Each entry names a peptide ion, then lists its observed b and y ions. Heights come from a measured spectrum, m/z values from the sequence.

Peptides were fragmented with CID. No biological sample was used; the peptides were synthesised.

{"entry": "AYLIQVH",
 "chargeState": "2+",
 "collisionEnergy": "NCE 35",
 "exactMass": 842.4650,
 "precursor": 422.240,
 "peak_list": [[609.372, 100, "y5"], [496.288, 55, "y4"], [235.108, 47, "b2"], [348.192, 33, "b3"], [383.204, 18, "y3"], [461.276, 11, "b4"], [305.190, 9, "y5²⁺"], [386.721, 5, "y6²⁺"], [255.145, 4, "y2"], [156.077, 2, "y1"], [589.334, 2, "b5"], [688.403, 2, "b6"]]}

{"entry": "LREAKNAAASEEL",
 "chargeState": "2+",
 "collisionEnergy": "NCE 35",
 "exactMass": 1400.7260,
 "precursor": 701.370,
 "peak_list": [[635.823, 100, "b12²⁺"], [925.521, 50, "b9"], [644.828, 31, "y12²⁺"], [854.484, 31, "b8"], [571.302, 29, "b11²⁺"], [598.367, 17, "b5"], [783.447, 17, "b7"], [470.272, 16, "b4"], [619.293, 12, "y6"], [548.256, 9, "y5"], [712.410, 9, "b6"], [1141.596, 8, "b11"], [399.235, 7, "b3"], [1012.553, 7, "b10"], [356.709, 6, "b6²⁺"], [477.219, 6, "y4"], [566.778, 6, "y11²⁺"], [270.192, 5, "b2"], [804.373, 4, "y8"], [1003.505, 4, "y10"], [463.264, 3, "b9²⁺"], [932.468, 3, "y9"], [261.145, 2, "y2"], [392.227, 2, "b7²⁺"], [427.746, 2, "b8²⁺"], [502.256, 2, "y10²⁺"], [690.330, 2, "y7"], [1132.548, 2, "y11"], [506.780, 1, "b10²⁺"]]}

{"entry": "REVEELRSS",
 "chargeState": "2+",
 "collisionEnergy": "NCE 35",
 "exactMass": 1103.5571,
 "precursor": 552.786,
 "peak_list": [[462.267, 100, "y4"], [643.305, 92, "b5"], [456.749, 50, "b7²⁺"], [500.265, 27, "b8²⁺"], [514.262, 27, "b4"], [591.310, 17, "y5"], [756.389, 14, "b6"], [819.421, 14, "y7"], [948.463, 11, "y8"], [720.352, 5, "y6"], [286.151, 4, "b2"], [385.219, 4, "b3"], [193.082, 3, "y2"], [349.183, 3, "y3"]]}

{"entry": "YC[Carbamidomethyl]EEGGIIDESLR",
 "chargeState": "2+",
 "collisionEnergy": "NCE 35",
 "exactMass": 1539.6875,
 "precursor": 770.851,
 "peak_list": [[959.516, 100, "y9"], [732.389, 92, "y6"], [619.305, 66, "y5"], [1217.601, 63, "y11"], [1088.558, 61, "y10"], [504.278, 43, "y4"], [902.494, 37, "y8"], [1037.424, 29, "b9"], [582.186, 23, "b4"], [809.313, 23, "b7"], [689.319, 22, "y12²⁺"], [845.473, 21, "y7"], [324.101, 20, "b2"], [375.235, 19, "y3"], [922.398, 18, "b8"], [453.144, 14, "b3"], [1166.467, 10, "b10"], [639.208, 8, "b5"], [696.229, 8, "b6"], [609.304, 6, "y11²⁺"], [1366.583, 6, "b12"], [288.203, 4, "y2"], [1253.499, 3, "b11"], [544.783, 1, "y10²⁺"], [1377.631, 1, "y12"]]}